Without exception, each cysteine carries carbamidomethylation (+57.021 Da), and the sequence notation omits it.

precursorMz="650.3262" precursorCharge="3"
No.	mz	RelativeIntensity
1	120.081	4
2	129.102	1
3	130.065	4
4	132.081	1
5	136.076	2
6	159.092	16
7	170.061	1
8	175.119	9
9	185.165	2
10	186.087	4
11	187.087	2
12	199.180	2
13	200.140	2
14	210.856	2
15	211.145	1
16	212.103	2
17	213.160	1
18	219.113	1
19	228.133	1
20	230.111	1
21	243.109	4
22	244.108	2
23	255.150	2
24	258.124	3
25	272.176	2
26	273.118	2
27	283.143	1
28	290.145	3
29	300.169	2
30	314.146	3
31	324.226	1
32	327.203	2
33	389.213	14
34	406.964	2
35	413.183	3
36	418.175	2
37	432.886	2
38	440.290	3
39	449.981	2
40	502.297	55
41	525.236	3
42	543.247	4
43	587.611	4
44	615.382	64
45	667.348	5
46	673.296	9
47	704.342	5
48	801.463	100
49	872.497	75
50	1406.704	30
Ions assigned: 175.12 (y1), 290.15 (y2), 389.21 (y3), 502.30 (y4), 615.38 (y5), 801.46 (y6), 872.50 (y7), 186.09 (b2), 243.11 (b3), 314.15 (b4), 543.25 (b6), 273.12 (y2-NH3), 525.24 (b6-H2O), 673.30 (b7-NH3), 185.17 (internal LV-CO), 212.10 (internal TQ-H2O), 213.16 (internal LV), 230.11 (internal TQ), 244.11 (internal GW), 258.12 (internal WA), 272.18 (internal WL-CO), 300.17 (internal WL), 120.08 (immonium F), 159.09 (immonium W)
Top hit: NAGATQFGSGWAWLLVDR
Estimated probability: 0.99
Share of listed intensity explained: 82% | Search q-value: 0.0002 | Neutral mass: 1947.957 Da | Order not shown by the fragments: N1-A2, T5-Q6, F7-W11

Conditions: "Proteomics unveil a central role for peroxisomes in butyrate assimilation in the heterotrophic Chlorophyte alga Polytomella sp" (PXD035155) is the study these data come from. organism=Polytomella sp. SAG 198.80. Conditions of this sample: strain: SAG 198.80; material: cells; medium: HBP medium with butyrate (1 gC/L); time: exponential growth phase. Digest: trypsin. Mass spectrometer used: Q Exactive HF.